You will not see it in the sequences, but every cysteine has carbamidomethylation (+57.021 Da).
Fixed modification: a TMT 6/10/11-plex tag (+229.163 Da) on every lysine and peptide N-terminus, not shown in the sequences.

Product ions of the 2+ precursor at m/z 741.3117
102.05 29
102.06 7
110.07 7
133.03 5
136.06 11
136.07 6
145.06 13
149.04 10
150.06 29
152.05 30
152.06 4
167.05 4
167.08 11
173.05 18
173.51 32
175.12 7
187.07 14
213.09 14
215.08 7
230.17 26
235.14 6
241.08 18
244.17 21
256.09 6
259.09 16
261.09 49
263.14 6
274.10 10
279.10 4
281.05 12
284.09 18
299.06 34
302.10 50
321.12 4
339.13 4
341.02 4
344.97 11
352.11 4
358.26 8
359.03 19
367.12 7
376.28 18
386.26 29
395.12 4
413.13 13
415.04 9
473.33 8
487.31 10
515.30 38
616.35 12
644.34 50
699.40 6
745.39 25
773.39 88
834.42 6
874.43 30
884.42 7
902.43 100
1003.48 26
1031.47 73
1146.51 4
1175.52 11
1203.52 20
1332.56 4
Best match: GVEEEEEDGEM
Reliability: 0.99
Formula: C56[13C]4H93N12[15N]O28S
Calculated mass: 1480.6078 Da
Error: +0.7 ppm
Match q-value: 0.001
Species: Homo sapiens
Observed mass: 1480.609 Da
Termini: one end was not made by the enzyme
Stretches of unproven order: G1-V2
Peak annotations:
  102.05 E immonium
  145.06 internal DG-28
  150.06 y1
  173.05 internal DG
  187.07 internal GE
  230.17 cleaved tag
  241.08 internal EE-18
  259.09 internal EE
  261.09 y2-18
  279.10 y2
  284.09 internal EDG-18
  302.10 internal EDG
  358.26 a2
  386.26 b2
  487.31 a3
  515.30 b3
  616.35 a4
  644.34 b4
  745.39 a5
  773.39 b5
  874.43 a6
  884.42 b6-18
  902.43 b6
  1003.48 a7
  1031.47 b7
  1146.51 b8
  1175.52 a9
  1203.52 b9
  1332.56 b10

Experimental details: The sample derives from Homo sapiens. Sample conditions: material: pituitary tumour tissue; clinical group: non-functioning pituitary tumour; extract: TiO2 phosphopeptide enrichment; tmt channels: non-invasive/non-recurrent (126), invasive (127, 129), recurrent (130); fraction: bRPLC fraction 7. The enzyme used for digestion was trypsin. Fragmentation by HCD; spectra measured on LTQ Orbitrap.